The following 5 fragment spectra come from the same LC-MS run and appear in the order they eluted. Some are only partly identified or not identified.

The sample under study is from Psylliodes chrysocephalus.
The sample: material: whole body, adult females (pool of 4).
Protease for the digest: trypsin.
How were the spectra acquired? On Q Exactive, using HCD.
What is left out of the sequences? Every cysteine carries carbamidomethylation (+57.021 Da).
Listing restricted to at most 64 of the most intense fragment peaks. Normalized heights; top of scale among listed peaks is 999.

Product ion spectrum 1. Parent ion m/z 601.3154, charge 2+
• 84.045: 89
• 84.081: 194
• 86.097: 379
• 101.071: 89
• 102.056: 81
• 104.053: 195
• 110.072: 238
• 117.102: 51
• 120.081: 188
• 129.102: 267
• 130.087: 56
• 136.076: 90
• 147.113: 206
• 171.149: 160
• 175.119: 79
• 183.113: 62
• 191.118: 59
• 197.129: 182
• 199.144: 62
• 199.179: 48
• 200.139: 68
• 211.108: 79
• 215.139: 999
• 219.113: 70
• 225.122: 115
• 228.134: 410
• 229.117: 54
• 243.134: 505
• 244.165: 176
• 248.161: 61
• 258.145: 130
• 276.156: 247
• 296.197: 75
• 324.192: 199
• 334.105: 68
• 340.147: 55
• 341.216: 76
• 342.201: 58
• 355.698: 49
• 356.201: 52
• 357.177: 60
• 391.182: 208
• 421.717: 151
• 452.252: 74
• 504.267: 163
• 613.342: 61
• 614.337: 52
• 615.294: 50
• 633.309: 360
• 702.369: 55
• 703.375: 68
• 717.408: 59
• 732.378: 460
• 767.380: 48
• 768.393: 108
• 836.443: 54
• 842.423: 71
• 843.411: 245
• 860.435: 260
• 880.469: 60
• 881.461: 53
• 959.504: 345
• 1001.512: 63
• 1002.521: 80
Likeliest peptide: EIVQVEIDEK
Probability correct: 75%
Other possibilities: none close
Ions assigned:
• 84.045: 89 (Imm-E-H2O)
• 84.081: 194 (Imm-K-NH3)
• 86.097: 379 (Imm-L/I)
• 101.071: 89 (Imm-Q)
• 102.056: 81 (a_1)
• 104.053: 195 (unassigned)
• 110.072: 238 (unassigned)
• 117.102: 51 (unassigned)
• 120.081: 188 (unassigned)
• 129.102: 267 (y_1-H2O)
• 130.087: 56 (y_1-NH3)
• 136.076: 90 (unassigned)
• 147.113: 206 (y_1)
• 171.149: 160 (unassigned)
• 175.119: 79 (unassigned)
• 183.113: 62 (unassigned)
• 191.118: 59 (unassigned)
• 197.129: 182 (unassigned)
• 199.144: 62 (unassigned)
• 199.179: 48 (unassigned)
• 200.139: 68 (internal VQ-CO)
• 211.108: 79 (internal VE-H2O)
• 215.139: 999 (a_2)
• 219.113: 70 (unassigned)
• 225.122: 115 (b_2-H2O)
• 228.134: 410 (internal VQ)
• 229.117: 54 (internal VE)
• 243.134: 505 (b_2)
• 244.165: 176 (unassigned)
• 248.161: 61 (unassigned)
• 258.145: 130 (y_2-H2O)
• 276.156: 247 (y_2)
• 296.197: 75 (unassigned)
• 324.192: 199 (b_3-H2O)
• 334.105: 68 (unassigned)
• 340.147: 55 (unassigned)
• 341.216: 76 (internal IVQ)
• 342.201: 58 (b_3)
• 355.698: 49 (unassigned)
• 356.201: 52 (unassigned)
• 357.177: 60 (internal QVE)
• 391.182: 208 (y_3)
• 421.717: 151 (y_7-H2O^2)
• 452.252: 74 (b_4-H2O)
• 504.267: 163 (y_4)
• 613.342: 61 (unassigned)
• 614.337: 52 (unassigned)
• 615.294: 50 (y_5-H2O)
• 633.309: 360 (y_5)
• 702.369: 55 (unassigned)
• 703.375: 68 (unassigned)
• 717.408: 59 (unassigned)
• 732.378: 460 (y_6)
• 767.380: 48 (unassigned)
• 768.393: 108 (unassigned)
• 836.443: 54 (unassigned)
• 842.423: 71 (y_7-H2O)
• 843.411: 245 (y_7-NH3)
• 860.435: 260 (y_7)
• 880.469: 60 (unassigned)
• 881.461: 53 (unassigned)
• 959.504: 345 (y_8)
• 1001.512: 63 (unassigned)
• 1002.521: 80 (unassigned)

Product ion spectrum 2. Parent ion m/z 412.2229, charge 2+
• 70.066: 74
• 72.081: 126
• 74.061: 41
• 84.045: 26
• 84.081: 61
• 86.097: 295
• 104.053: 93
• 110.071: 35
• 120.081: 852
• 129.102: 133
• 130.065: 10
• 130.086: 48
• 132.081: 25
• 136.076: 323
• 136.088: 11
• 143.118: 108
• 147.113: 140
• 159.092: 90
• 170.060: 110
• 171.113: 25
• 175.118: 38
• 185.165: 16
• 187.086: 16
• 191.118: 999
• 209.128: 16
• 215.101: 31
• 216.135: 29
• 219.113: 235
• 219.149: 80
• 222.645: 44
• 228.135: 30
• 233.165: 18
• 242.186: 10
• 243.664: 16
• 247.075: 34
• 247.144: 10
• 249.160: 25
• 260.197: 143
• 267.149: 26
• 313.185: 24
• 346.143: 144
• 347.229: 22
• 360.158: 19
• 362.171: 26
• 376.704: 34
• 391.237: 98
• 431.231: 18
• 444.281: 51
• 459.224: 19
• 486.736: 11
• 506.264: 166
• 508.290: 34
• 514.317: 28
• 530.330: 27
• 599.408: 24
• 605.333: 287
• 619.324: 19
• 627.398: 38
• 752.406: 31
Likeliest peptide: AFVDMLK
Probability correct: 99%
Other possibilities: none close
Ions assigned:
• 70.066: 74 (unassigned)
• 72.081: 126 (Imm-V)
• 74.061: 41 (unassigned)
• 84.045: 26 (unassigned)
• 84.081: 61 (Imm-K-NH3)
• 86.097: 295 (Imm-L/I)
• 104.053: 93 (Imm-M)
• 110.071: 35 (unassigned)
• 120.081: 852 (Imm-F)
• 129.102: 133 (y_1-H2O)
• 130.065: 10 (unassigned)
• 130.086: 48 (y_1-NH3)
• 132.081: 25 (unassigned)
• 136.076: 323 (unassigned)
• 136.088: 11 (unassigned)
• 143.118: 108 (unassigned)
• 147.113: 140 (y_1)
• 159.092: 90 (unassigned)
• 170.060: 110 (unassigned)
• 171.113: 25 (unassigned)
• 175.118: 38 (unassigned)
• 185.165: 16 (unassigned)
• 187.086: 16 (unassigned)
• 191.118: 999 (a_2)
• 209.128: 16 (unassigned)
• 215.101: 31 (internal VD)
• 216.135: 29 (unassigned)
• 219.113: 235 (b_2)
• 219.149: 80 (internal FV-CO)
• 222.645: 44 (unassigned)
• 228.135: 30 (unassigned)
• 233.165: 18 (unassigned)
• 242.186: 10 (y_2-H2O)
• 243.664: 16 (unassigned)
• 247.075: 34 (internal DM)
• 247.144: 10 (internal FV)
• 249.160: 25 (unassigned)
• 260.197: 143 (y_2)
• 267.149: 26 (unassigned)
• 313.185: 24 (unassigned)
• 346.143: 144 (internal VDM)
• 347.229: 22 (unassigned)
• 360.158: 19 (internal DML)
• 362.171: 26 (internal FVD)
• 376.704: 34 (y_6^2)
• 391.237: 98 (y_3)
• 431.231: 18 (unassigned)
• 444.281: 51 (unassigned)
• 459.224: 19 (internal VDML)
• 486.736: 11 (unassigned)
• 506.264: 166 (y_4)
• 508.290: 34 (unassigned)
• 514.317: 28 (unassigned)
• 530.330: 27 (unassigned)
• 599.408: 24 (unassigned)
• 605.333: 287 (y_5)
• 619.324: 19 (unassigned)
• 627.398: 38 (unassigned)
• 752.406: 31 (y_6)

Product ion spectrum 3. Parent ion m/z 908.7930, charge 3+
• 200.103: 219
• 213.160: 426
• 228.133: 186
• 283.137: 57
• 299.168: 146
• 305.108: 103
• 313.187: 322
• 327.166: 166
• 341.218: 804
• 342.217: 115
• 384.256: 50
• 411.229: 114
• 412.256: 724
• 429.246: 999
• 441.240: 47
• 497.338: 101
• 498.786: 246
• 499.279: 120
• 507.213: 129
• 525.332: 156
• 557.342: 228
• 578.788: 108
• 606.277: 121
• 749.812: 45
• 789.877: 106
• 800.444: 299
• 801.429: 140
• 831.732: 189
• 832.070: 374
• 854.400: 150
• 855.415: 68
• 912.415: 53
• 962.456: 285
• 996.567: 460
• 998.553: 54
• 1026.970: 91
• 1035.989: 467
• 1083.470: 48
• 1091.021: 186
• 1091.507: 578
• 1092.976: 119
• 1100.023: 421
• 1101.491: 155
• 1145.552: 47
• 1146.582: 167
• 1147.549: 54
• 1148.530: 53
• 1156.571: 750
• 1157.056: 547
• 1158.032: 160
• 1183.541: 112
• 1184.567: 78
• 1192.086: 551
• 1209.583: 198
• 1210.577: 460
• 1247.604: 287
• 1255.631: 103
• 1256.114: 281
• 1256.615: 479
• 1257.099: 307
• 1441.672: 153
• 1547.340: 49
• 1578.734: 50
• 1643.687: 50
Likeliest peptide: LVQAIQFTDEHGEVCPVGWKPGQK picked at isotope +1
Probability correct: 90%
Other possibilities: none close
Ions assigned:
• 200.103: 219 (internal QA)
• 213.160: 426 (b_2)
• 228.133: 186 (internal VQ)
• 283.137: 57 (unassigned)
• 299.168: 146 (unassigned)
• 305.108: 103 (unassigned)
• 313.187: 322 (internal QAI)
• 327.166: 166 (unassigned)
• 341.218: 804 (b_3)
• 342.217: 115 (unassigned)
• 384.256: 50 (unassigned)
• 411.229: 114 (unassigned)
• 412.256: 724 (b_4)
• 429.246: 999 (y_4)
• 441.240: 47 (unassigned)
• 497.338: 101 (unassigned)
• 498.786: 246 (y_9^2)
• 499.279: 120 (unassigned)
• 507.213: 129 (unassigned)
• 525.332: 156 (unassigned)
• 557.342: 228 (y_5)
• 578.788: 108 (unassigned)
• 606.277: 121 (unassigned)
• 749.812: 45 (unassigned)
• 789.877: 106 (unassigned)
• 800.444: 299 (y_7)
• 801.429: 140 (unassigned)
• 831.732: 189 (unassigned)
• 832.070: 374 (unassigned)
• 854.400: 150 (unassigned)
• 855.415: 68 (unassigned)
• 912.415: 53 (unassigned)
• 962.456: 285 (unassigned)
• 996.567: 460 (y_9)
• 998.553: 54 (unassigned)
• 1026.970: 91 (unassigned)
• 1035.989: 467 (y_18^2)
• 1083.470: 48 (unassigned)
• 1091.021: 186 (y_19-H2O^2)
• 1091.507: 578 (y_19-NH3^2)
• 1092.976: 119 (unassigned)
• 1100.023: 421 (y_19^2)
• 1101.491: 155 (unassigned)
• 1145.552: 47 (unassigned)
• 1146.582: 167 (unassigned)
• 1147.549: 54 (y_20-H2O^2)
• 1148.530: 53 (unassigned)
• 1156.571: 750 (unassigned)
• 1157.056: 547 (unassigned)
• 1158.032: 160 (unassigned)
• 1183.541: 112 (unassigned)
• 1184.567: 78 (unassigned)
• 1192.086: 551 (y_21^2)
• 1209.583: 198 (unassigned)
• 1210.577: 460 (unassigned)
• 1247.604: 287 (y_22-NH3^2)
• 1255.631: 103 (unassigned)
• 1256.114: 281 (y_22^2)
• 1256.615: 479 (y_22^2 M+1)
• 1257.099: 307 (unassigned)
• 1441.672: 153 (unassigned)
• 1547.340: 49 (unassigned)
• 1578.734: 50 (unassigned)
• 1643.687: 50 (unassigned)

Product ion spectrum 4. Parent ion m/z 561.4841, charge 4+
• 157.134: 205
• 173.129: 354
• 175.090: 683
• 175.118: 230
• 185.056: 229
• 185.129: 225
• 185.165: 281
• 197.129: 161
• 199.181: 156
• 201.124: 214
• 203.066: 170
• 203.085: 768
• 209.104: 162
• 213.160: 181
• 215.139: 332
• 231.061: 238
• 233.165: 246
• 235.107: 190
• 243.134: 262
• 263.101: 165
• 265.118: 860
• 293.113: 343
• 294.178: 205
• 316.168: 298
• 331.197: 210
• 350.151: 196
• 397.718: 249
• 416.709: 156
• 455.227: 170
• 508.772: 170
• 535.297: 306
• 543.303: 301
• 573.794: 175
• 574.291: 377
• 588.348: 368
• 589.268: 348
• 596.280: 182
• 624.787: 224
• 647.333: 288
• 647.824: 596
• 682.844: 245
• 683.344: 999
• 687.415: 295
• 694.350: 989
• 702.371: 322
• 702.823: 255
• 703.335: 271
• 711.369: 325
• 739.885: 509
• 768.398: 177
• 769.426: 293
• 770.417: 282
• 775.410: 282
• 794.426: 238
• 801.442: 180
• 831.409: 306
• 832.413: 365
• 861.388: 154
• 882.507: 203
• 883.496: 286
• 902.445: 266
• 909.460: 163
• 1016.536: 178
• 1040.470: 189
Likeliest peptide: YEDDSNN[+0.9840]GVAHFMEHMAFK
Probability correct: 65%
Other possibilities: YEDDSN[+0.9840]NGVAHFMEHMAFK - 15%
Ions assigned for the first candidate:
• 157.134: 205 (unassigned)
• 173.129: 354 (unassigned)
• 175.090: 683 (unassigned)
• 175.118: 230 (unassigned)
• 185.056: 229 (unassigned)
• 185.129: 225 (unassigned)
• 185.165: 281 (unassigned)
• 197.129: 161 (unassigned)
• 199.181: 156 (unassigned)
• 201.124: 214 (unassigned)
• 203.066: 170 (unassigned)
• 203.085: 768 (unassigned)
• 209.104: 162 (unassigned)
• 213.160: 181 (unassigned)
• 215.139: 332 (unassigned)
• 231.061: 238 (unassigned)
• 233.165: 246 (unassigned)
• 235.107: 190 (unassigned)
• 243.134: 262 (unassigned)
• 263.101: 165 (unassigned)
• 265.118: 860 (a_2)
• 293.113: 343 (b_2)
• 294.178: 205 (y_2)
• 316.168: 298 (unassigned)
• 331.197: 210 (unassigned)
• 350.151: 196 (unassigned)
• 397.718: 249 (unassigned)
• 416.709: 156 (unassigned)
• 455.227: 170 (unassigned)
• 508.772: 170 (unassigned)
• 535.297: 306 (unassigned)
• 543.303: 301 (unassigned)
• 573.794: 175 (unassigned)
• 574.291: 377 (unassigned)
• 588.348: 368 (unassigned)
• 589.268: 348 (y_9^2)
• 596.280: 182 (unassigned)
• 624.787: 224 (y_10^2)
• 647.333: 288 (unassigned)
• 647.824: 596 (unassigned)
• 682.844: 245 (unassigned)
• 683.344: 999 (unassigned)
• 687.415: 295 (unassigned)
• 694.350: 989 (unassigned)
• 702.371: 322 (unassigned)
• 702.823: 255 (unassigned)
• 703.335: 271 (unassigned)
• 711.369: 325 (unassigned)
• 739.885: 509 (unassigned)
• 768.398: 177 (unassigned)
• 769.426: 293 (unassigned)
• 770.417: 282 (unassigned)
• 775.410: 282 (unassigned)
• 794.426: 238 (unassigned)
• 801.442: 180 (unassigned)
• 831.409: 306 (unassigned)
• 832.413: 365 (unassigned)
• 861.388: 154 (unassigned)
• 882.507: 203 (unassigned)
• 883.496: 286 (unassigned)
• 902.445: 266 (unassigned)
• 909.460: 163 (unassigned)
• 1016.536: 178 (unassigned)
• 1040.470: 189 (y_8)

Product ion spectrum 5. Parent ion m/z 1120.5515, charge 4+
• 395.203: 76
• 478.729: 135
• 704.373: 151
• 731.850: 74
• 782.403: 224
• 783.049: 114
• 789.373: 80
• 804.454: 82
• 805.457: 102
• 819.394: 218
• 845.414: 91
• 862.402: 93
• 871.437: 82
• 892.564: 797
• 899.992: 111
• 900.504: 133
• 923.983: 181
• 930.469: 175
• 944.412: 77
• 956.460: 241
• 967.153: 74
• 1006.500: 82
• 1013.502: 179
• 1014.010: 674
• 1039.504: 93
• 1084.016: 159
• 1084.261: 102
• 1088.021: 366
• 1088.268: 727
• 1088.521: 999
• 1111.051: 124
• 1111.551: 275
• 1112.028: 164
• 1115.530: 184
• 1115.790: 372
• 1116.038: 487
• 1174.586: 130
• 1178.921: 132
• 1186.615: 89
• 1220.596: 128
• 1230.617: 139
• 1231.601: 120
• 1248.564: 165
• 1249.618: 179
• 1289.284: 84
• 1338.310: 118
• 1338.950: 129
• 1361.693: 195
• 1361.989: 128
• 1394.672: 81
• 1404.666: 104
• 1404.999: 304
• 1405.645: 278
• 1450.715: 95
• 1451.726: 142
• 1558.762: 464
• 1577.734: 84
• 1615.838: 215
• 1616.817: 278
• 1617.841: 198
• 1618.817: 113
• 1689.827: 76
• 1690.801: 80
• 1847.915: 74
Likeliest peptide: KHEAFESDLAAHQDRVEQIAAIAQELNTLEYHDSASVNAR picked at isotope +2
Probability correct: 85%
Other possibilities: none close
Ions assigned:
• 395.203: 76 (b_3)
• 478.729: 135 (y_9^2)
• 704.373: 151 (y_7)
• 731.850: 74 (y_13^2)
• 782.403: 224 (unassigned)
• 783.049: 114 (b_21^3)
• 789.373: 80 (unassigned)
• 804.454: 82 (unassigned)
• 805.457: 102 (unassigned)
• 819.394: 218 (y_8)
• 845.414: 91 (y_15^2)
• 862.402: 93 (unassigned)
• 871.437: 82 (unassigned)
• 892.564: 797 (unassigned)
• 899.992: 111 (unassigned)
• 900.504: 133 (unassigned)
• 923.983: 181 (unassigned)
• 930.469: 175 (unassigned)
• 944.412: 77 (b_8)
• 956.460: 241 (y_9)
• 967.153: 74 (unassigned)
• 1006.500: 82 (unassigned)
• 1013.502: 179 (unassigned)
• 1014.010: 674 (unassigned)
• 1039.504: 93 (b_28^3)
• 1084.016: 159 (unassigned)
• 1084.261: 102 (unassigned)
• 1088.021: 366 (y_39^4)
• 1088.268: 727 (y_39^4 M+1)
• 1088.521: 999 (y_39^4 M+2)
• 1111.051: 124 (unassigned)
• 1111.551: 275 (unassigned)
• 1112.028: 164 (unassigned)
• 1115.530: 184 (precursor-H2O^4)
• 1115.790: 372 (precursor-NH3^4)
• 1116.038: 487 (precursor-NH3^4 M+1)
• 1174.586: 130 (b_31^3)
• 1178.921: 132 (unassigned)
• 1186.615: 89 (unassigned)
• 1220.596: 128 (unassigned)
• 1230.617: 139 (b_22^2)
• 1231.601: 120 (unassigned)
• 1248.564: 165 (y_11)
• 1249.618: 179 (unassigned)
• 1289.284: 84 (unassigned)
• 1338.310: 118 (unassigned)
• 1338.950: 129 (unassigned)
• 1361.693: 195 (unassigned)
• 1361.989: 128 (unassigned)
• 1394.672: 81 (b_25^2)
• 1404.666: 104 (y_38^3)
• 1404.999: 304 (y_38^3 M+1)
• 1405.645: 278 (unassigned)
• 1450.715: 95 (unassigned)
• 1451.726: 142 (unassigned)
• 1558.762: 464 (b_28^2)
• 1577.734: 84 (unassigned)
• 1615.838: 215 (unassigned)
• 1616.817: 278 (unassigned)
• 1617.841: 198 (unassigned)
• 1618.817: 113 (unassigned)
• 1689.827: 76 (y_15)
• 1690.801: 80 (unassigned)
• 1847.915: 74 (unassigned)